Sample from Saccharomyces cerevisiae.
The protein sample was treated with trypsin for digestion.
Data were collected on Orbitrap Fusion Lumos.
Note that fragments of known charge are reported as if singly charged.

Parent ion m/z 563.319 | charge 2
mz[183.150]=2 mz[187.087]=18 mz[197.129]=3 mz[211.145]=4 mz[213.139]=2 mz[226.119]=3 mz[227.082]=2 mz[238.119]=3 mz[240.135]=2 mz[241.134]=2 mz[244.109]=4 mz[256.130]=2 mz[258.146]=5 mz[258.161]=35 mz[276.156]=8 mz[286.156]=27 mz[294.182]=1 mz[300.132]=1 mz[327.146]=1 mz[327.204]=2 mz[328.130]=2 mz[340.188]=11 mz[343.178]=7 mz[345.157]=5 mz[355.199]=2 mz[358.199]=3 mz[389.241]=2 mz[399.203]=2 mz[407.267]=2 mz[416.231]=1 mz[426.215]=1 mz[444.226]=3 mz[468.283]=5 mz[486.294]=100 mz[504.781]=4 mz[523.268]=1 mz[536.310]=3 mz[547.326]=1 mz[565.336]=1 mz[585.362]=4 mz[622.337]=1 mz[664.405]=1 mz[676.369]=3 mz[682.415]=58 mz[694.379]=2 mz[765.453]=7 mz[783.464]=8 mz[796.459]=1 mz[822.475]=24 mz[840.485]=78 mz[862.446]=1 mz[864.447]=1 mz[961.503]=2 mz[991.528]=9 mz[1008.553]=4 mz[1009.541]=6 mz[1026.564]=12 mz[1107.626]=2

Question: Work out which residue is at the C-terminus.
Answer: Lysine (K).

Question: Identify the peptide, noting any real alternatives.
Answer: VWGTPVPLEK
Posterior probability: 99%

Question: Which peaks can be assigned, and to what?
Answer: y2 276.156; y3 389.241; y4 486.294; y5 585.362; y6 682.415; y7 783.464; y8 840.485; y9 1026.564; b2 286.156; b3 343.178; b4 444.226; y2-H2O 258.146; y4-H2O 468.283; y6-H2O 664.405; y7-H2O 765.453; y8-H2O 822.475; y9-H2O 1008.553; y9-NH3 1009.541; y9-H2O²⁺ 504.781; b4-H2O 426.215; b5-H2O 523.268; b6-H2O 622.337; a2 258.161; a4 416.231; internal-PL-CO 183.150; internal-PV 197.129; internal-PL 211.145; internal-GTP-H2O 238.119; internal-WG 244.109; internal-GTP 256.130; internal-PVP 294.182; internal-WGT-H2O 327.146; internal-PLE 340.188; internal-WGT 345.157; internal-GTPV 355.199; internal-PVPL 407.267; internal-PVPLE 536.310

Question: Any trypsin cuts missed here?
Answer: Zero.

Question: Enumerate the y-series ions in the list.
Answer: y2, y3, y4, y5, y6, y7, y8 and y9.

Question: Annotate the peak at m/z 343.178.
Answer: Peak m/z 343.178 -> b3: the first 3 residues (VWG), charge 1+.